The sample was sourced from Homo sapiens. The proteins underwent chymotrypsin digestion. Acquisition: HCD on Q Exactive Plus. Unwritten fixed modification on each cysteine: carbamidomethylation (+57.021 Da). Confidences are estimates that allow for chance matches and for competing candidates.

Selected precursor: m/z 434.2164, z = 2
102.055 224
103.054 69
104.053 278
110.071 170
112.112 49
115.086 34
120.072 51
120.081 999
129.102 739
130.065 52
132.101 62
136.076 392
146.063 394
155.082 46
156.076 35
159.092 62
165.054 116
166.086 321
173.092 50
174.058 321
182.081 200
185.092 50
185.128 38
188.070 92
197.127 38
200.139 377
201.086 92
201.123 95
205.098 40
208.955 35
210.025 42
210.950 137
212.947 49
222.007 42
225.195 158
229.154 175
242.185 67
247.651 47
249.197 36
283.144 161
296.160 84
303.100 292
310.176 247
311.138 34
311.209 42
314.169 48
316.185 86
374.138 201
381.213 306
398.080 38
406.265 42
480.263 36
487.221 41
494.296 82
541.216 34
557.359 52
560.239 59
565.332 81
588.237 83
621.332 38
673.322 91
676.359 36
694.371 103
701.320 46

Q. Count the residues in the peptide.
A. The peptide is 7 residues long.

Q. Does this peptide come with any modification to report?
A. Yes. Reportable: acetylation on the N-terminus.

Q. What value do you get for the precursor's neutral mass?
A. 866.418 Da, where the mass equals 2 times (m/z − 1.00728).

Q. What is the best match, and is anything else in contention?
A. [Acetyl]-MEAIAKY, probability 99%

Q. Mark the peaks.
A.
ion	m/z
Imm-E	102.055
Imm-M	104.053
Imm-Y	136.076
a1+	146.063
b1+	174.058
y1+	182.081
y4++	247.651
int EAI-H2O	296.160
b2+	303.100
y2+	310.176
int EAI	314.169
b3+	374.138
y3+	381.213
b4+	487.221
y4+	494.296
y5+	565.332
y6-H2O+	676.359
y6+	694.371

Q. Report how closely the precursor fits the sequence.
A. The error is -2.9 ppm relative to the theoretical m/z of 434.2177.